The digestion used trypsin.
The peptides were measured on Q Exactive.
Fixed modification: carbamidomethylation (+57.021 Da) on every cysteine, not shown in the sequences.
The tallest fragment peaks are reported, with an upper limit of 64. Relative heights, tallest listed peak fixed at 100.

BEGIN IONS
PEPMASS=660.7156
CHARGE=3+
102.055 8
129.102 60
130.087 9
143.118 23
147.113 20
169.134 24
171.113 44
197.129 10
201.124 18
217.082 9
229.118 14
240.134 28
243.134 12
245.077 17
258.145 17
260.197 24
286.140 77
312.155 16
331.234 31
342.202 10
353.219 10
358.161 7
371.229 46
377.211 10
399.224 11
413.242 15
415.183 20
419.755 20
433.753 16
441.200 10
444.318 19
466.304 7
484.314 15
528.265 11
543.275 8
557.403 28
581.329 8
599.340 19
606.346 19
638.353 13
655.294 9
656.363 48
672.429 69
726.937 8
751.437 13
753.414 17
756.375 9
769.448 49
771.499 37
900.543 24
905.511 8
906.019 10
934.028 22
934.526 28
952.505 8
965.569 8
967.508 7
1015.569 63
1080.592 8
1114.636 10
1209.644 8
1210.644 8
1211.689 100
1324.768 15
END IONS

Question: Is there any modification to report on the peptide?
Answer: No modifications to list.

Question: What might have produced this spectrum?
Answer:
  LGDLEKLPVDEVDLLALK - 99%

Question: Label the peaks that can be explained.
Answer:
147.113,y1
260.197,y2
331.234,y3
444.318,y4
557.403,y5
672.429,y6
771.499,y7
900.543,y8
1015.569,y9
1114.636,y10
1211.689,y11
606.346,y11^2
1324.768,y12
726.937,y13^2
905.511,y16^2
934.028,y17^2
171.113,b2
286.140,b3
399.224,b4
528.265,b5
656.363,b6
769.448,b7
433.753,b8^2
965.569,b9
1080.592,b10
1209.644,b11
129.102,y1-18
130.087,y1-17
638.353,b6-18
751.437,b7-18
143.118,a2
258.145,a3
371.229,a4
169.134,int PV-28
197.129,int PV
201.124,int DL-28
217.082,int DE-28
229.118,int DL
243.134,int LE
245.077,int DE
312.155,int PVD
342.202,int DLL
358.161,int DLE
413.242,int DLLA
415.183,int GDLE
441.200,int PVDE
484.314,int LEKL
655.294,int PVDEVD
102.055,immonium E
906.019,y16^2 isotope
934.526,y17^2 isotope
1210.644,b11 isotope